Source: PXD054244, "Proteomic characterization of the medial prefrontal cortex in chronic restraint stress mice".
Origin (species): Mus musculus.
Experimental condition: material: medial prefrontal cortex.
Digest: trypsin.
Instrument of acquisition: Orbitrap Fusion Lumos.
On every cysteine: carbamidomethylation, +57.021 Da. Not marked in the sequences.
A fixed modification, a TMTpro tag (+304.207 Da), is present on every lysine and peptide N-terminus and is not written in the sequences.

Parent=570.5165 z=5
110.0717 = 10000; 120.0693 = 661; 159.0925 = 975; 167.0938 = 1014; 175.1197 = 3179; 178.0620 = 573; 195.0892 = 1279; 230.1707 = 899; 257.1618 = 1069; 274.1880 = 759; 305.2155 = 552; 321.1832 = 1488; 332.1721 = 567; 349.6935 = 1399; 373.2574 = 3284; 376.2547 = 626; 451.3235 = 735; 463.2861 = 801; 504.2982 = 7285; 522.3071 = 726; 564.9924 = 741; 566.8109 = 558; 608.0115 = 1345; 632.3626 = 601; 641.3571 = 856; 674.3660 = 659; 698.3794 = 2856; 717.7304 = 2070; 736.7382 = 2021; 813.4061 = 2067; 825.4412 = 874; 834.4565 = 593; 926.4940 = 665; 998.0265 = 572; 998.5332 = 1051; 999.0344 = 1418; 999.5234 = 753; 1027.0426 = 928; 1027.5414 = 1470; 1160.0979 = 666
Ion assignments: y1 +R 175.1197, y2 +V 274.1880, y3 +V 373.2574, y4 +M 504.2982, y5 +H 641.3571, y5++ 321.1832, y6 +G 698.3794, y6++ 349.6935, y7 +D 813.4061, y8 +L 926.4940, y9 +T 1027.5414, b1 +A 376.2547, b2 +S 463.2861, b7++ 566.8109, b8+++ +K 522.3071, b9+++ +Q 564.9924, b10+++ +E 608.0115, b13+++ +TLD 717.7304, b14+++ +G 736.7382, y2-NH3 257.1618, int(GH-CO) 167.0938, int(GH) 195.0892, immonium H 110.0717, immonium W 159.0925, cleaved tag 305.2155
Rank 1: ASWTRPEKQETLDGHMVVR
Assignment confidence: secure
PTMs: only the fixed ones
Chemical formula: C112[13C]14H204N32[15N]4O36S
Theoretical neutral mass: 2847.5311 Da
Error: +5.3 ppm
Protein: Neural cell adhesion molecule 1 (Ncam1, A0A0A6YY91)
Residues: 313-331
Residues the ladder does not order: W3-E7